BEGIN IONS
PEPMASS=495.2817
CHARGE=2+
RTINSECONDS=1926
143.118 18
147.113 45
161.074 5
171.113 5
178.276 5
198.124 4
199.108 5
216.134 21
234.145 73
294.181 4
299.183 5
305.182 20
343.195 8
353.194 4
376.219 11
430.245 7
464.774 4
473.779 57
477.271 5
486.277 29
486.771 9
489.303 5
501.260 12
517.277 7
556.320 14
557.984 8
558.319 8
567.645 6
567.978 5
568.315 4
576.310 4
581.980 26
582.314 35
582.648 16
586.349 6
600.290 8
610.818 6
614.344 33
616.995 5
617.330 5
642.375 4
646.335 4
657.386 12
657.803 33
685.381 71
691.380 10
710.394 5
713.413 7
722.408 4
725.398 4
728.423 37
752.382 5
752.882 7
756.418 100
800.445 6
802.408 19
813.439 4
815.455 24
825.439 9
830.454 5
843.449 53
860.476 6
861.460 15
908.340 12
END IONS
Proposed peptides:
1) [Carbamyl]-VRAMLAASK (confidence 0.70)
Peak annotations: 147.113 is y1, 216.134 is y2-H2O, 234.145 is y2, 299.183 is b2, 305.182 is y3, 343.195 is b6 2+, 353.194 is b3-NH3, 376.219 is y4, 486.277 is precursor-H2O 2+, 486.771 is precursor-NH3 2+, 489.303 is y5, 501.260 is b4, 586.349 is a5, 614.344 is b5, 657.386 is a6, 685.381 is b6, 691.380 is y7, 728.423 is a7, 756.418 is b7, 815.455 is a8, 825.439 is b8-H2O, 830.454 is y8-NH3, 843.449 is b8

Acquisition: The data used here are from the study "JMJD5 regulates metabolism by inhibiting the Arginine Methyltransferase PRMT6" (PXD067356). The study covers Homo sapiens and Mus musculus. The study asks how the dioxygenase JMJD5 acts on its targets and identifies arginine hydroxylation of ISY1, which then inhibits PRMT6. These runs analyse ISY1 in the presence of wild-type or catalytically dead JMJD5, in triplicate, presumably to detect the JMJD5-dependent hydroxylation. Sample details: genotype: JMJD5 wild type. Cleaved with trypsin. Spectra were acquired by HCD fragmentation; the instrument was Orbitrap Fusion Lumos.